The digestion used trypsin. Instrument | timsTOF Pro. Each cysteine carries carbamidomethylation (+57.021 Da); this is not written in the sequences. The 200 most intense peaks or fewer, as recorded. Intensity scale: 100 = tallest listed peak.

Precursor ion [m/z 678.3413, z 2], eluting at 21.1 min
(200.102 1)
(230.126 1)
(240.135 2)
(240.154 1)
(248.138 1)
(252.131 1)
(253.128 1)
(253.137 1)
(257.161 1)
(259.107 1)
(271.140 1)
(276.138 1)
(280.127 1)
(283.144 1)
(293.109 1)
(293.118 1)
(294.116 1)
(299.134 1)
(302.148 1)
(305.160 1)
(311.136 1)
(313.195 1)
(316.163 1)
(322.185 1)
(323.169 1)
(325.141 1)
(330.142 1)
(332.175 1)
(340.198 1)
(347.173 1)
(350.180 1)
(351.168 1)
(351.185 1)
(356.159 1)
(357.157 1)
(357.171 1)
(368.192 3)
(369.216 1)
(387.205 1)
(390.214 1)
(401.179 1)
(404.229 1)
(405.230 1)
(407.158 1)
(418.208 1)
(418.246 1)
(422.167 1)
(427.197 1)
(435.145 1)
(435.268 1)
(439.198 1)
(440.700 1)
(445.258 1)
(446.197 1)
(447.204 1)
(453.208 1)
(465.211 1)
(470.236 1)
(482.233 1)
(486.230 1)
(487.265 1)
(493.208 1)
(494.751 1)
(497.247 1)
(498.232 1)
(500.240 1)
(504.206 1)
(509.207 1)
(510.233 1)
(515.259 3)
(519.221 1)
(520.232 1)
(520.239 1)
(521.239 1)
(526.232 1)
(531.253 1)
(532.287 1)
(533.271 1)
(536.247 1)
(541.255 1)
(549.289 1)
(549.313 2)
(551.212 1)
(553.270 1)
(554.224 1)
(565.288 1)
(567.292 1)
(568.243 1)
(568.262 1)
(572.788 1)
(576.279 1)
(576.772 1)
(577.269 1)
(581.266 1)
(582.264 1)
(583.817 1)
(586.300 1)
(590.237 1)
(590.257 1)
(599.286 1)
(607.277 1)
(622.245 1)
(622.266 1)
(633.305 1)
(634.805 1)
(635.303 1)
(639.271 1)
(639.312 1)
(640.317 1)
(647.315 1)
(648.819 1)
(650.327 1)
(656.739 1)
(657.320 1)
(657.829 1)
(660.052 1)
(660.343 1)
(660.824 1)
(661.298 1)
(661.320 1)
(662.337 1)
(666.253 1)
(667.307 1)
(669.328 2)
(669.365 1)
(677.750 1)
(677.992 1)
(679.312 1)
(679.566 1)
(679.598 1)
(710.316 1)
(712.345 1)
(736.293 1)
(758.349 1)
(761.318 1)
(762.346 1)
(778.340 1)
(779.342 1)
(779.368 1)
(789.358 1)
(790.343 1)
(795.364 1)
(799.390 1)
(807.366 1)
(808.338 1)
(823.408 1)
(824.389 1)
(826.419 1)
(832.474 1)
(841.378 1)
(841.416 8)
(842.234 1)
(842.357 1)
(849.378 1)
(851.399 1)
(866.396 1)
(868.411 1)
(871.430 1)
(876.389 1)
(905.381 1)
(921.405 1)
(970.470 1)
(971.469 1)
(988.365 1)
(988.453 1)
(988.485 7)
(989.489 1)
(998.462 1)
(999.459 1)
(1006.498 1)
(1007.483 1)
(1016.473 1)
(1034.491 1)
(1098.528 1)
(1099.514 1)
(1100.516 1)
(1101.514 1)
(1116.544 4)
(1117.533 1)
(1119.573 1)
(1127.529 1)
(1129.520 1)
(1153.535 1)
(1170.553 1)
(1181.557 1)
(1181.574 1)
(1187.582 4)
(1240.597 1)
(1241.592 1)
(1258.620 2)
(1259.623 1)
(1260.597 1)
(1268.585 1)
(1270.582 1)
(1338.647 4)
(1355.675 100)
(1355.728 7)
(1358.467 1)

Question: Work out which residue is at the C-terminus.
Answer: That is arginine (R).

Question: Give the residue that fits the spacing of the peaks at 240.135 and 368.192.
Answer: The spacing of 128.057 matches glutamine (Q), whose residue mass is 128.059.

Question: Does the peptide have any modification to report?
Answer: No reportable modification.

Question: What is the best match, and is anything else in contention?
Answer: PAAQFYENLFR, high

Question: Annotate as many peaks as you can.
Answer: b3 = 240.135, AAQ internal = 271.140, y2-NH3 = 305.160, y2 = 322.185, a4 = 340.198, AQF internal = 347.173, b4-H2O = 350.180, b4-NH3 = 351.168, b4 = 368.192, YEN internal = 407.158, AAQF internal = 418.208, y3-NH3 = 418.246, y3 = 435.268, QFY internal = 439.198, y7-NH3^2 = 486.230, a5 = 487.265, y7^2 = 494.751, b5-H2O = 497.247, b5-NH3 = 498.232, AQFY internal = 510.233, b5 = 515.259, YENL internal = 520.239, YENL internal isotope = 521.239, y4-NH3 = 532.287, y4 = 549.313, FYEN internal = 554.224, QFYE internal = 568.243, y5-H2O = 660.343, b6-NH3 = 661.298, precursor-H2O^2 = 669.328, a7 = 779.368, b7-H2O = 789.358, b7-NH3 = 790.343, b7 = 807.366, y6-H2O = 823.408, y6-NH3 = 824.389, y6 = 841.416, b8 = 921.405, y7-H2O = 970.470, y7-H2O isotope = 971.469, y7 = 988.485, y7 isotope = 989.489, a9 = 1006.498, b9-H2O = 1016.473, b9 = 1034.491, y8-H2O = 1098.528, y8-NH3 = 1099.514, y8-NH3 isotope = 1100.516, y8-NH3 2nd isotope = 1101.514, y8 = 1116.544, y9-NH3 = 1170.553, b10 = 1181.557, y9 = 1187.582, y10-H2O = 1240.597, y10-NH3 = 1241.592, y10 = 1258.620, y10 isotope = 1259.623, precursor = 1355.675